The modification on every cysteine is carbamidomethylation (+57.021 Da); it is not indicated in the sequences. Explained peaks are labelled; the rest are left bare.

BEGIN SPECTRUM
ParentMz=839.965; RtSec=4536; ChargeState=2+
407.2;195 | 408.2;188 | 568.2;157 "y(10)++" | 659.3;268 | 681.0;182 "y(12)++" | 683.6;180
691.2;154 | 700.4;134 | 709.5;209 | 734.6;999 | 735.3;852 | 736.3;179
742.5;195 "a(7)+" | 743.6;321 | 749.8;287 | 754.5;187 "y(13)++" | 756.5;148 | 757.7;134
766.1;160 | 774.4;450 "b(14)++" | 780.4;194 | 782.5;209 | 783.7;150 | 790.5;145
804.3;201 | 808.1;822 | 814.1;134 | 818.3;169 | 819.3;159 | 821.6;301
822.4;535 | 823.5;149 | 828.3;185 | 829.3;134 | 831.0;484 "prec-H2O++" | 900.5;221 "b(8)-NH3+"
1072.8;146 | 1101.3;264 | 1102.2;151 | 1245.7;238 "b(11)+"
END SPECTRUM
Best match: GNFPKLIM[Oxidation]TQVSKSL
Match confidence: 90%
Theoretical neutral mass: 1677.9124 Da
Share of listed intensity explained: 20%
Bond coverage: 5 of 14
Order not shown by the fragments: G1-N2, P4-K5, L6-V11, S12-S14

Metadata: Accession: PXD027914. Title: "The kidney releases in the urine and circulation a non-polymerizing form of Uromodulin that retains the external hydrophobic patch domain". Taxon: Homo sapiens. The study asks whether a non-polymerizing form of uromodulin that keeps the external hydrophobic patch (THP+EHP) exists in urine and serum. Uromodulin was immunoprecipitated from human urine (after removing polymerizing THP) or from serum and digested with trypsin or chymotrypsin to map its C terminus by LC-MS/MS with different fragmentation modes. Sample details: method: Orbitrap Fusion Lumos, chymotrypsin digest, CID. Proteins were proteolysed with chymotrypsin. Acquired with CID fragmentation. The fragment scans are low resolution (about ±0.5 m/z).